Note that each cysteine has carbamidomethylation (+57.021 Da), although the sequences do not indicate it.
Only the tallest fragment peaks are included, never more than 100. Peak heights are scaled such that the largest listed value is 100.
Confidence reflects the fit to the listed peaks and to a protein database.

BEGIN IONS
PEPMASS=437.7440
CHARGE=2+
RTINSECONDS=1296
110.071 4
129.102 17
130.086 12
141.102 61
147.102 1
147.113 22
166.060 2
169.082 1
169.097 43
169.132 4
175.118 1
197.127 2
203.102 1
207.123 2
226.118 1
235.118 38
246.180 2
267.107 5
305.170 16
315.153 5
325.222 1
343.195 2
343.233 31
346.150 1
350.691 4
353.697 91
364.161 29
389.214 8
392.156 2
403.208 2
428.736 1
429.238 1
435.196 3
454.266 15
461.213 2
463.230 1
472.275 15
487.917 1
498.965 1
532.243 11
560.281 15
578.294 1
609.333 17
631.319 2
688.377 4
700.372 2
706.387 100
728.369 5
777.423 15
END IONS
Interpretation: PAPHEPVK
P(correct): 0.99
Modifications: none; Explained intensity: 95%; Residues the ladder does not order: none
Matched peaks:
* 147.113 = y1 +K
* 246.180 = y2 +V
* 343.233 = y3 +P
* 472.275 = y4 +E
* 609.333 = y5 +H
* 305.170 = y5^2
* 706.387 = y6 +P
* 353.697 = y6^2
* 777.423 = y7 +A
* 389.214 = y7^2
* 169.097 = b2 +PA
* 403.208 = b4 +PH
* 315.153 = b6^2 +EP
* 728.369 = b7 +V
* 129.102 = y1-H2O
* 130.086 = y1-NH3
* 325.222 = y3-H2O
* 454.266 = y4-H2O
* 688.377 = y6-H2O
* 141.102 = a2
* 700.372 = a7
* 428.736 = p-H2O^2
* 169.132 = internal PV-CO
* 197.127 = internal PV
* 207.123 = internal PH-CO
* 235.118 = internal PH
* 267.107 = internal HE
* 346.150 = internal PHE-H2O
* 364.161 = internal PHE
* 435.196 = internal APHE
* 461.213 = internal PHEP
* 463.230 = internal HEPV
* 560.281 = internal PHEPV
* 110.071 = imm(H)
* 429.238 = p-H2O^2+i

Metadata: The specimen is from Homo sapiens. The technique used to fragment the peptides was HCD.